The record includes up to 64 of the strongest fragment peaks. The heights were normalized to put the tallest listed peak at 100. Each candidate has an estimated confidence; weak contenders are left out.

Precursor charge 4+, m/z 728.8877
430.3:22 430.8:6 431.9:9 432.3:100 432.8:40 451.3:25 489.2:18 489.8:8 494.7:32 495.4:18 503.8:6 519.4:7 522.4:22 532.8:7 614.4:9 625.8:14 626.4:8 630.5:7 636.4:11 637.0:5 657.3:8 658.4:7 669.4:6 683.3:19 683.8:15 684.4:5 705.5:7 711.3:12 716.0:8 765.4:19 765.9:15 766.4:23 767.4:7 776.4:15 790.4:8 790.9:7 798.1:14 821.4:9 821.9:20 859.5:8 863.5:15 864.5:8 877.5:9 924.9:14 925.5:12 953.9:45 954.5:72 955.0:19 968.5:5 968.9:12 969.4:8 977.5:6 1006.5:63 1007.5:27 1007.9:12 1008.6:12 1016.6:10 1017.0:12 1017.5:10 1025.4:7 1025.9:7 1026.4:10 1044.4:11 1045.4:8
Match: (tmtpro)-LTWATEPTETLDWSNPPFAK(tmtpro), 0.99
Elemental formula: C123[13C]14H204N26[15N]4O39
Calculated monoisotopic mass: 2911.5253 Da
Precursor error: -1.2 ppm
Share of listed intensity explained: 50%
Cleavages seen: 15 of 19
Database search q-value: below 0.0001
Order not fixed by the main ion series: L1-T2, P7-E9, T10-L11
Explained peaks:
430.3 22 ?
430.8 6 ?
431.9 9 ?
432.3 100 y(5)++
432.8 40 ?
451.3 25 y(1)
489.2 18 y(6)++
489.8 8 ?
494.7 32 ?
495.4 18 ?
503.8 6 ?
519.4 7 b(2)
522.4 22 y(2)
532.8 7 y(7)++
614.4 9 ?
625.8 14 y(8)++
626.4 8 ?
630.5 7 ?
636.4 11 ?
637.0 5 ?
657.3 8 ?
658.4 7 ?
669.4 6 y(3)
683.3 19 y(9)++
683.8 15 ?
684.4 5 ?
705.5 7 b(3)
711.3 12 ?
716.0 8 ?
765.4 19 ?
765.9 15 ?
766.4 23 y(4)
767.4 7 y(4) M+1
776.4 15 b(4)
790.4 8 y(11)++
790.9 7 ?
798.1 14 ?
821.4 9 ?
821.9 20 ?
859.5 8 ?
863.5 15 y(5)
864.5 8 y(5) M+1
877.5 9 b(5)
924.9 14 b(13)++
925.5 12 ?
953.9 45 ?
954.5 72 y(14)++
955.0 19 ?
968.5 5 ?
968.9 12 b(14)++
969.4 8 ?
977.5 6 y(6)
1006.5 63 b(6)
1007.5 27 b(6) M+1
1007.9 12 ?
1008.6 12 ?
1016.6 10 ?
1017.0 12 ?
1017.5 10 ?
1025.4 7 b(15)++
1025.9 7 ?
1026.4 10 ?
1044.4 11 ?
1045.4 8 ?

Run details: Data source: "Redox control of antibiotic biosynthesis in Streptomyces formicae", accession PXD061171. Species sampled: Streptomyces formicae. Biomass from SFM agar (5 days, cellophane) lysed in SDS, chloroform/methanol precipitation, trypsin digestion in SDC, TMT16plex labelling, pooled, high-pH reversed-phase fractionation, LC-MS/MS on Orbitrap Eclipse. Sample conditions: material: whole-cell biomass; medium: SFM agar; time: 5 days growth. Proteins were proteolysed with trypsin. Spectra were acquired by CID fragmentation; the instrument was Orbitrap Eclipse. Fragment tolerance: 0.5 m/z.